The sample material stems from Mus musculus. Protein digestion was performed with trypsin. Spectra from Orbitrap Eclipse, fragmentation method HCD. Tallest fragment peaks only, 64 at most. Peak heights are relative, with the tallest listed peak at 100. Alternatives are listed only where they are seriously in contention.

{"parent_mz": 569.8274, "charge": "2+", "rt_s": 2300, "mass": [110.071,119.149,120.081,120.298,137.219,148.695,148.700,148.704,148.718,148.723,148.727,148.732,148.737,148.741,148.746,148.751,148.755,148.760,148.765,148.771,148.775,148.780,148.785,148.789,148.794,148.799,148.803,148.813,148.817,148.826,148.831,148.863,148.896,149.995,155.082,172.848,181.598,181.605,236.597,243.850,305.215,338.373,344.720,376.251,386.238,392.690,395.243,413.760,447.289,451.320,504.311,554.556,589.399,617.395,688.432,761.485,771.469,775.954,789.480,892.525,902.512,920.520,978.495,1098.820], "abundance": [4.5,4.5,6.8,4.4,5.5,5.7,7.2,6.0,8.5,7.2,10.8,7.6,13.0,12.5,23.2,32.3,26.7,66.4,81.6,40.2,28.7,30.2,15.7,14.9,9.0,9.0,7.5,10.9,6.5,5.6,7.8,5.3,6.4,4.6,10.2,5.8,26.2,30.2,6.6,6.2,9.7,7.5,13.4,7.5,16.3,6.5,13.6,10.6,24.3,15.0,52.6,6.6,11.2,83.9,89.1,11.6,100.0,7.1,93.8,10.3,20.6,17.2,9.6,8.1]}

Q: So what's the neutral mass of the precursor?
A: 1137.640 Da, which is the difference m/z − 1.00728 multiplied by 2.

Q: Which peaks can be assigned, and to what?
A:
tag ion: 305.215
b1: 376.251
b2: 447.289
b3: 504.311
a4: 589.399
b4: 617.395
b5: 688.432
a6: 761.485
b6-H2O: 771.469
b6: 789.480
a7: 892.525
b7-H2O: 902.512
b7: 920.520

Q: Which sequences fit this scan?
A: (tmtpro)-AAGLATMIS (confidence 99%)